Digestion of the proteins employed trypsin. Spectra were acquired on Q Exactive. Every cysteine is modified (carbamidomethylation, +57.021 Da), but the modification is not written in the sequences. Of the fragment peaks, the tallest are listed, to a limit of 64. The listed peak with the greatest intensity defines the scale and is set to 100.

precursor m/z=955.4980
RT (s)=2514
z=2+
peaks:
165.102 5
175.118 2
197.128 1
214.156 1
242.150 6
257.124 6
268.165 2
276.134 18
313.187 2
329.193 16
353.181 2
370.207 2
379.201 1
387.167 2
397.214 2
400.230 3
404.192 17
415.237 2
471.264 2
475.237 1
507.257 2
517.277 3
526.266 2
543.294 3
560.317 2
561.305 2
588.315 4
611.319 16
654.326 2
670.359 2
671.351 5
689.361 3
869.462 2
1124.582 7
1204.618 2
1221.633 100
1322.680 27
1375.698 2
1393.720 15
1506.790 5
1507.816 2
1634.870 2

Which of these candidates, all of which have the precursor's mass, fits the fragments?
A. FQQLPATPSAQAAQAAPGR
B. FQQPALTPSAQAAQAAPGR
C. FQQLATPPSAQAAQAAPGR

C fits best. How many b and y ions match? 13 for A, 11 for B and 18 for C.

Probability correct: 99%
Fragment matches:
y1 175.118
y3 329.193
y4 400.230
y5 471.264
y7 670.359
y9 869.462
y12 1124.582
y13 1221.633
y13(2+) 611.319
y14 1322.680
y15 1393.720
y16 1506.790
y17 1634.870
b2 276.134
b3 404.192
b4 517.277
b5 588.315
b6 689.361
y15-H2O 1375.698
b3-NH3 387.167
b6-H2O 671.351
a5 560.317
int QL-CO 214.156
int QL 242.150
int QQ 257.124
int QLA 313.187
int PPSA 353.181
int QQL 370.207
int PSAQAA 526.266